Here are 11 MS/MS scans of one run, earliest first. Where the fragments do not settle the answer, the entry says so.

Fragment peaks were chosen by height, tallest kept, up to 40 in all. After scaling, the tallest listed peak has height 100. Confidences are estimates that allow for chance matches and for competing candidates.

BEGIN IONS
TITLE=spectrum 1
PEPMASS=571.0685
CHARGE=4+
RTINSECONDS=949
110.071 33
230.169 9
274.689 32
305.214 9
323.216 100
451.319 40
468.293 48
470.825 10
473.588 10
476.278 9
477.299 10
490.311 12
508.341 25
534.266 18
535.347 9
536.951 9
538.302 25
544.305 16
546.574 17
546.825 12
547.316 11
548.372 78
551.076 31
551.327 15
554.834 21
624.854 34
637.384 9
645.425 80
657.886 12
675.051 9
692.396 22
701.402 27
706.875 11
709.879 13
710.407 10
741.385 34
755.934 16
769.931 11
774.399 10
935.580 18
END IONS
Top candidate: (tmtpro)-EK(tmtpro)S(ph)PPNASHPPK(tmtpro)
Probability: 99%
Next best: n/a
Peak labels: 323.216 [y3^2] | 645.425 [y3] | 548.372 [y2] | 468.293 [b3-H3PO4^2] | 451.319 [y1] | 741.385 [b8-H2O^2] | 624.854 [y9^2] | 110.071 [imm H] | 274.689 [y2^2] | 701.402 [b8-H3PO4^2] | 935.580 [b3-H3PO4] | 546.574 [precursor-H3PO4^4] | 546.825 [precursor-H3PO4^4 M+1] | 657.886 [b7-H3PO4^2] | 706.875 [b7^2] | 769.931 [b9-H3PO4^2] | 305.214 [intact tag]

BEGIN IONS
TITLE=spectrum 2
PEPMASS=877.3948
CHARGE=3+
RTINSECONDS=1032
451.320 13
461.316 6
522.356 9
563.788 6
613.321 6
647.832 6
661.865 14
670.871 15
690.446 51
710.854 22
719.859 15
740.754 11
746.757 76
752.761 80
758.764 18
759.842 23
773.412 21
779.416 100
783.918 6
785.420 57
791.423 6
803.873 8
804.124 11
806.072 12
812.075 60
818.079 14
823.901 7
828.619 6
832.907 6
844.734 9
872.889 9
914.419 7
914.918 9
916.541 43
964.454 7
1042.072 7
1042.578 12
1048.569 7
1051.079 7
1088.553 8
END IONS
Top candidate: (tmtpro)-RVSS(ph)SRS(ph)VS(ph)GS(ph)PEPAAK(tmtpro)
Probability: 20%
Next best: (tmtpro)-RVSSS(ph)RS(ph)VS(ph)GS(ph)PEPAAK(tmtpro) (20%); (tmtpro)-RVS(ph)SSRS(ph)VS(ph)GS(ph)PEPAAK(tmtpro) (20%); (tmtpro)-RVSS(ph)S(ph)RSVS(ph)GS(ph)PEPAAK(tmtpro) (15%)
The site of the modification is ambiguous.
Peak labels (best match): 690.446 [y4] | 916.541 [y6] | 451.320 [y1] | 1042.578 [y8-H3PO4] | 844.734 [precursor-H3PO4^3] | 522.356 [y2] | 613.321 [b8-H3PO4^2] | 461.316 [b1] | 563.788 [b7-H3PO4^2]

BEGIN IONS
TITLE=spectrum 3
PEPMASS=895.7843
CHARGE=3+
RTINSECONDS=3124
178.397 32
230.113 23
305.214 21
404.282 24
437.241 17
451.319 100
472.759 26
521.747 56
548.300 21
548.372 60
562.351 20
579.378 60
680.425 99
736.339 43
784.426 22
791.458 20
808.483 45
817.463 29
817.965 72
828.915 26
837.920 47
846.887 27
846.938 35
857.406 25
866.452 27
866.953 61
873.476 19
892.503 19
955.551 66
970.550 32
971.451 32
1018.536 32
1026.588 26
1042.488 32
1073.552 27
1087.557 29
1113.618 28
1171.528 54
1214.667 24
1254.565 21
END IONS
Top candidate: (tmtpro)-VNS(ph)TANAETQATSAFQTQK(tmtpro)
Probability: 75%
Next best: (tmtpro)-VNST(ph)ANAETQATSAFQTQK(tmtpro) (25%)
The site of the modification is ambiguous.
Peak labels (best match): 451.319 [y1] | 680.425 [y3] | 955.551 [y5] | 579.378 [y2] | 1171.528 [b8] | 808.483 [y4] | 971.451 [b6] | 1042.488 [b7] | 1113.618 [y7] | 1073.552 [b8-H3PO4] | 1026.588 [y6] | 857.406 [b5] | 1214.667 [y8] | 404.282 [b1] | 230.113 [TQ internal] | 1254.565 [b9-H2O] | 305.214 [intact tag] | 791.458 [y4-NH3] | 562.351 [y2-NH3] | 873.476 [b6-H3PO4]

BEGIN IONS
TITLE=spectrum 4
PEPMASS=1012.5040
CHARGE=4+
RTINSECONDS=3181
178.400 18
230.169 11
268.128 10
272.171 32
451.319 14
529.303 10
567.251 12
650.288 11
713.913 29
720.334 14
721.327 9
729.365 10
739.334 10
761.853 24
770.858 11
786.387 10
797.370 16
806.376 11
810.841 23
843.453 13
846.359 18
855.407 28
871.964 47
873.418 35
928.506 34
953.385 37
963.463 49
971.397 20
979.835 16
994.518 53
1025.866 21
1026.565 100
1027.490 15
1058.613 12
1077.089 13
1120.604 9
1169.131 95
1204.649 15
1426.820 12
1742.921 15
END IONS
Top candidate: (tmtpro)-SHMS(ph)GSPGPGGSNTAPSTPVIGGSDK(tmtpro)PGMEEK(tmtpro) picked at isotope +1
Probability: 85%
Next best: (tmtpro)-SHMSGS(ph)PGPGGSNTAPSTPVIGGSDK(tmtpro)PGMEEK(tmtpro) picked at isotope +1 (10%)
The site of the modification is ambiguous.
Peak labels (best match): 1026.565 [y14^2] | 1169.131 [y17^2] | 994.518 [y6] | 871.964 [y11^2] | 953.385 [b6-H2O] | 873.418 [b6-H3PO4] | 928.506 [y12^2] | 713.913 [y7^2] | 810.841 [b14-H2O^2] | 1025.866 [y26^3] | 971.397 [b6] | 846.359 [b15-H2O^2] | 1204.649 [y18^2] | 1027.490 [b8-H3PO4] | 1742.921 [y11] | 720.334 [b13-H3PO4^2] | 451.319 [y1] | 1077.089 [y15^2] | 843.453 [y10^2] | 1426.820 [y7] | 770.858 [b14-H3PO4^2] | 806.376 [b15-H3PO4^2] | 529.303 [b2] | 729.365 [b4-H3PO4] | 786.387 [b5-H3PO4] | 1120.604 [y16^2]

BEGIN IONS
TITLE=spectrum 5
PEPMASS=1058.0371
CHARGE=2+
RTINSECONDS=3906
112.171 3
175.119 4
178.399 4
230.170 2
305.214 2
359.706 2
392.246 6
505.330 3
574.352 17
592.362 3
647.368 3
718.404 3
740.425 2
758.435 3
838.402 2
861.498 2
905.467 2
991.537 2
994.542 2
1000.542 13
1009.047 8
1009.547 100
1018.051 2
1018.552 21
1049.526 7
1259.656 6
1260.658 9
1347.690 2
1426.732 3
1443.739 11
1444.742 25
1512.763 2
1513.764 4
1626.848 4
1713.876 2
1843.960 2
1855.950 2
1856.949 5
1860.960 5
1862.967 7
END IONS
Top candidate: (tmtpro)-SLS(ph)PSPLGSSAASTALER
Probability: 85%
Next best: n/a
Peak labels: 574.352 [b3-H3PO4] | 1443.739 [y15] | 1009.047 [precursor-H3PO4^2] | 1049.526 [y11] | 1259.656 [y13] | 392.246 [b1] | 175.119 [y1] | 505.330 [b2] | 758.435 [b5-H3PO4] | 838.402 [b5-H2O] | 305.214 [intact tag] | 905.467 [y9] | 1512.763 [y16-H3PO4]

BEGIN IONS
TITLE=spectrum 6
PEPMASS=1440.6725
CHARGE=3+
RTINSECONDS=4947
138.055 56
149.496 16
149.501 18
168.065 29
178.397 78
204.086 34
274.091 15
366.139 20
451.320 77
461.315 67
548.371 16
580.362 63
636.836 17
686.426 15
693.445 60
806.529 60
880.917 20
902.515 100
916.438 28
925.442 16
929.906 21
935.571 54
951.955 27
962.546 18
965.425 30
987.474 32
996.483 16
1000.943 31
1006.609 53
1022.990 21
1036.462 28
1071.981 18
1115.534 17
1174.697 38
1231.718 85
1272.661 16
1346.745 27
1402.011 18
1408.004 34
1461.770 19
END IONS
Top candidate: (tmtpro)-RPQFS(ph)PTGDC(cam)QAEAAAAANGTGGEEDDGPAAELLEK(tmtpro) picked at isotope +1
Probability: 95%
Next best: n/a
Peak labels: 902.515 [b5-H3PO4] | 1231.718 [y9] | 451.320 [y1] | 461.315 [b1] | 580.362 [y2] | 693.445 [y3] | 806.529 [y4] | 935.571 [y5] | 1006.609 [y6] | 1174.697 [y8] | 987.474 [b16-H3PO4^2] | 1000.943 [b15^2] | 965.425 [b14^2] | 1036.462 [b16^2] | 916.438 [b14-H3PO4^2] | 1346.745 [y10] | 951.955 [b15-H3PO4^2] | 929.906 [b13^2] | 1022.990 [b17-H3PO4^2] | 880.917 [b13-H3PO4^2] | 1461.770 [y11] | 1071.981 [b17^2] | 1115.534 [b19-H3PO4^2] | 636.836 [b9-H3PO4^2] | 1272.661 [b9-H3PO4] | 996.483 [y17^2] | 686.426 [b3]

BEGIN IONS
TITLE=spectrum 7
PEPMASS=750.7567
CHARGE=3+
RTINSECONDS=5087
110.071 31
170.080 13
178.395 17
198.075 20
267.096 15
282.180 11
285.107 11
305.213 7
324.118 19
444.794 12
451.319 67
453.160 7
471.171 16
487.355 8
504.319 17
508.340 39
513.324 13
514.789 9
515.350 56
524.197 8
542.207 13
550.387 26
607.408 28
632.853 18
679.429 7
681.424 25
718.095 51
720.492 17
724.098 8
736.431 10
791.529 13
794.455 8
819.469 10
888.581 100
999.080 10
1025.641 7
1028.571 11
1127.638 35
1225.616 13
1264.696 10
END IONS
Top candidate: (tmtpro)-PLPS(ph)PSYVHPALVGK(tmtpro)
Probability: 98%
Next best: n/a
Peak labels: 888.581 [y6] | 451.319 [y1] | 515.350 [b2] | 718.095 [precursor-H3PO4^3] | 508.340 [y2] | 1127.638 [b8-H3PO4] | 110.071 [imm H] | 607.408 [y3] | 681.424 [b4-H3PO4] | 632.853 [b9-H3PO4^2] | 720.492 [y4] | 791.529 [y5] | 513.324 [y7^2] | 1225.616 [b8] | 444.794 [y6^2] | 1028.571 [b7-H3PO4] | 282.180 [PAL internal] | 819.469 [y13-H3PO4^2] | 1264.696 [b9-H3PO4] | 736.431 [y11^2] | 487.355 [a2] | 305.213 [intact tag] | 1025.641 [y7]

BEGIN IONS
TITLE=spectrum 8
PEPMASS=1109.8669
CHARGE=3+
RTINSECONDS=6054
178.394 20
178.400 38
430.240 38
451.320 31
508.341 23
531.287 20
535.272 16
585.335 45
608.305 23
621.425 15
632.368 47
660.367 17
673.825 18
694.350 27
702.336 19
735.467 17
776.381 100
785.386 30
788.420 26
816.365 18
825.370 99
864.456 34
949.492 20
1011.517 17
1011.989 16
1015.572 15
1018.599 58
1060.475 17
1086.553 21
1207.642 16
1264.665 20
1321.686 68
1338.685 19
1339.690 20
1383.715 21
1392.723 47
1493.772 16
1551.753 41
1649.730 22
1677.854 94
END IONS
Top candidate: (tmtpro)-SRSVSS(ph)VAGMGMDPSTAGGVPFGLYTPASR picked at isotope +1
Probability: 35%
Next best: (tmtpro)-SRSVS(ph)SVAGMGMDPSTAGGVPFGLYTPASR picked at isotope +1 (30%); (tmtpro)-SRS(ph)VSSVAGMGMDPSTAGGVPFGLYTPASR picked at isotope +1 (15%); (tmtpro)-S(ph)RSVSSVAGMGMDPSTAGGVPFGLYTPASR picked at isotope +1 (10%)
The site of the modification is ambiguous.
Peak labels (best match): 776.381 [b13-H3PO4^2] | 825.370 [b13^2] | 1677.854 [y17] | 1321.686 [y13] | 1392.723 [y14] | 1551.753 [b13-H3PO4] | 430.240 [y4] | 864.456 [y8] | 694.350 [y6] | 608.305 [b9^2] | 1649.730 [b13] | 1264.665 [y12] | 531.287 [y5] | 702.336 [b11^2] | 673.825 [b10^2] | 816.365 [b13-H2O^2] | 1060.475 [b19^2] | 1011.517 [y9] | 1493.772 [y15] | 1207.642 [y11] | 535.272 [b7-H2O^2]

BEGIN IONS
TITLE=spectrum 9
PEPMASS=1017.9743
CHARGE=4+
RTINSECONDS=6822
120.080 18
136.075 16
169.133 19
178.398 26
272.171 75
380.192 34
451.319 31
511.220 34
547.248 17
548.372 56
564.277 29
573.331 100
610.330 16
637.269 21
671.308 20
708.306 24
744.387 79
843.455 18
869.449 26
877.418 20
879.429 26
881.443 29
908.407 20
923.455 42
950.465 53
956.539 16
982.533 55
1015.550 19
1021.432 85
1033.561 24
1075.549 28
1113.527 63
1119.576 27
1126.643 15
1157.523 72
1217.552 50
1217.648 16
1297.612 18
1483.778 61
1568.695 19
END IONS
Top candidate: (tmtpro)-GGAT(ph)PLSYPSPGPQPPGPSWTATFDPVPTDAPTS(ph)PR picked at isotope +1
Probability: 85%
Next best: n/a
Peak labels: 573.331 [b4-H3PO4] | 1021.432 [y9] | 272.171 [y2] | 1113.527 [b8-H2O] | 950.465 [b7-H2O] | 1217.552 [y11] | 923.455 [y9-H3PO4] | 380.192 [PGPQ internal] | 511.220 [y9^2] | 881.443 [b6] | 564.277 [PSPGPQ internal] | 1119.576 [y11-H3PO4] | 708.306 [y6] | 1033.561 [b8-H3PO4] | 637.269 [y5] | 671.308 [b4] | 120.080 [imm F] | 1297.612 [b10-H2O] | 136.075 [imm Y] | 610.330 [y6-H3PO4] | 1217.648 [b10-H3PO4]

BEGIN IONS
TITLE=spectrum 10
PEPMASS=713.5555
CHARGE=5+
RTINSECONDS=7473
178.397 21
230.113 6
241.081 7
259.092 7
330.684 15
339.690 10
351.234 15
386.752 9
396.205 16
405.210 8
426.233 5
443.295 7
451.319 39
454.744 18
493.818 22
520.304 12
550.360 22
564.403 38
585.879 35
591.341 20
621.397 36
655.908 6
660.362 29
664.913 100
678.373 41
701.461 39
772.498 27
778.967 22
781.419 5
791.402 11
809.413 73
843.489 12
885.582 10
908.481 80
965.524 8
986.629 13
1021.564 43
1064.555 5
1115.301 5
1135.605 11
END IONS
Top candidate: (tmtpro)-SQASMVINSDT(ph)DDEEEVSAALTLAHLK(tmtpro) picked at isotope +1
Probability: 55%
Next best: (tmtpro)-SQASMVINS(ph)DTDDEEEVSAALTLAHLK(tmtpro) picked at isotope +1 (45%)
The site of the modification is ambiguous.
Peak labels (best match): 664.913 [y10^2] | 908.481 [b6] | 809.413 [b5] | 1021.564 [b7] | 678.373 [b4] | 701.461 [y3] | 451.319 [y1] | 564.403 [y2] | 621.397 [y9^2] | 585.879 [y8^2] | 660.362 [b4-H2O] | 772.498 [y4] | 778.967 [y12^2] | 550.360 [y7^2] | 493.818 [y6^2] | 591.341 [b3] | 351.234 [y3^2] | 986.629 [y6] | 843.489 [y13^2] | 520.304 [b2] | 1135.605 [b8] | 791.402 [b5-H2O] | 885.582 [y5] | 386.752 [y4^2] | 965.524 [y15^2] | 259.092 [EE internal] | 241.081 [EE-H2O internal] | 443.295 [y5^2] | 655.908 [y10-H2O^2] | 230.113 [SAA internal] | 1064.555 [y17-H3PO4^2] | 781.419 [a5]

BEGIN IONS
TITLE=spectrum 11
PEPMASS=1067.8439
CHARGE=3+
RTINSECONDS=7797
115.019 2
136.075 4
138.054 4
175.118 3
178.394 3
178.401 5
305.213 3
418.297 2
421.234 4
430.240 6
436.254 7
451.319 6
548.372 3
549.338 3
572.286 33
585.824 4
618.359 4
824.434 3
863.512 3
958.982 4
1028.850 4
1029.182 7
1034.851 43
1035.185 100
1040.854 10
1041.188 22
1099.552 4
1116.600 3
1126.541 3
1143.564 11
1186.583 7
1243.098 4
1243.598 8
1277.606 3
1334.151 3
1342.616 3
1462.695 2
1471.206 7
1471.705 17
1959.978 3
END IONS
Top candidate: (tmtpro)-MLS(ph)GGFGYSPFLSITDGNMPGTRPASR picked at isotope +1
Probability: 85%
Next best: n/a
Peak labels: 1035.185 [precursor-H3PO4^3 M+1] | 1034.851 [precursor-H3PO4^3] | 572.286 [y11^2] | 1143.564 [y11] | 1243.598 [y24^2 M+1] | 1186.583 [b9-H3PO4] | 436.254 [b1] | 430.240 [y4] | 1243.098 [y24^2] | 618.359 [b3-H3PO4] | 958.982 [y18^2] | 421.234 [y8^2] | 1099.552 [b8-H3PO4] | 136.075 [imm Y] | 1126.541 [y11-NH3] | 1277.606 [y25-H3PO4^2] | 175.118 [y1] | 1334.151 [y26-H3PO4^2] | 824.434 [y8-NH3] | 305.213 [intact tag] | 1342.616 [y13-NH3] | 549.338 [b2] | 1959.978 [b16-H3PO4]

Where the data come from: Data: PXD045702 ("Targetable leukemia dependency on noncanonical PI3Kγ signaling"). Source species: Homo sapiens. Sample details: extract: phosphopeptide enrichment (Fe-NTA). Protein digestion was performed with trypsin. The instrument in this experiment was Orbitrap Fusion Lumos; ions were fragmented by HCD.